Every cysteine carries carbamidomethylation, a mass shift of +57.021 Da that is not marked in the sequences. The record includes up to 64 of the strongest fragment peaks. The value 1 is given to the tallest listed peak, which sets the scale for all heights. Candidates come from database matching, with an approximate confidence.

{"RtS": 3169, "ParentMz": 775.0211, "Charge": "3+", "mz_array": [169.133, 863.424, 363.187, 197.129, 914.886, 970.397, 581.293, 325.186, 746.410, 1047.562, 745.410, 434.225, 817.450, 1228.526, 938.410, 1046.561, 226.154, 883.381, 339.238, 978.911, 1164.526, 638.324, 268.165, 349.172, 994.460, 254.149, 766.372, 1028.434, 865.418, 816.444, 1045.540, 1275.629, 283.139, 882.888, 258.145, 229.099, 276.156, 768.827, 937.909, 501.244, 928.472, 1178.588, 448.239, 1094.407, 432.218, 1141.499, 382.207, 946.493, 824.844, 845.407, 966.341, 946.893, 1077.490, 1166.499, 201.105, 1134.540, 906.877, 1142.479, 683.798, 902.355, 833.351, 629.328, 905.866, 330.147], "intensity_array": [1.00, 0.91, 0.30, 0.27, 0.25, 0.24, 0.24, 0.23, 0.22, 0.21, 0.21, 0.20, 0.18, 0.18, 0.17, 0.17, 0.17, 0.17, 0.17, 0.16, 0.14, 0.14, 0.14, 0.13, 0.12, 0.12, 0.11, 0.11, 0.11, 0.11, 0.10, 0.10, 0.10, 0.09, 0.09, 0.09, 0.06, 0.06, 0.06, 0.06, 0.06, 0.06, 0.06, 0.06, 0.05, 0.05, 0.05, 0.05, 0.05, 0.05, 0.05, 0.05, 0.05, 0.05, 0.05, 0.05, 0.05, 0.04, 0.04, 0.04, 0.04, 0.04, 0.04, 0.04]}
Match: LGPVQYEGNHSM(ox)MPGQFASEK 90% / LGPVQYEGNHSMM(ox)PGQFASEK 5%
The doubt is over which residue is modified.
Modifications: oxidation on M12
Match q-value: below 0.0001
Source protein: ATP-dependent zinc metalloprotease FtsH (ftsH, Q8DWM7)
Protein positions: 545-565
Taxon: Streptococcus mutans
Residues whose order the peaks leave open: L1-P3, G8-H10, G15-Q16, E20-K21
Identified fragments under the best match: internal PV-CO 169.133 | internal PV 197.129 | internal MP-CO 201.105 | internal MP 229.099 | internal GPV 254.149 | y2-H2O 258.145 | b3 268.165 | y2 276.156 | internal PGQ 283.139 | internal PVQ 325.186 | y3 363.187 | internal GPVQ 382.207 | y8(2+) 432.218 | y4 434.225 | internal PGQFA 501.244 | y5 581.293 | y7 766.372 | y14(2+) 768.827 | y15-NH3(2+) 824.844 | y15(2+) 833.351 | y8-H2O 845.407 | y8 863.424 | y16-CH4SO(2+) 882.888 | y16-H2O(2+) 905.866 | y16(2+) 914.886 | y17-NH3(2+) 970.397 | y17(2+) 978.911 | y9 994.460 | y18(2+) 1028.434 | y10 1141.499 | b11-H2O 1164.526 | y11 1228.526
Further peaks fit a co-eluting peptide: ASDPMTQAPSLVSDK, charge 2, m/z 773.87; its peaks: y3 349.172 | y4 448.239 | y7 745.410 | y8 816.444

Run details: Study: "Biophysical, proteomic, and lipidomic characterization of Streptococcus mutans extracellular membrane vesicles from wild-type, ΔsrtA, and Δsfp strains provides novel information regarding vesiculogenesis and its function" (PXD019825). The specimen is from Streptococcus mutans serotype C. The sample: material: cytoplasmic membrane; medium: Terleckyj defined medium; genotype: sfp deletion. Enzyme used for proteolysis: trypsin. Mass spectrometer used: Q Exactive HF.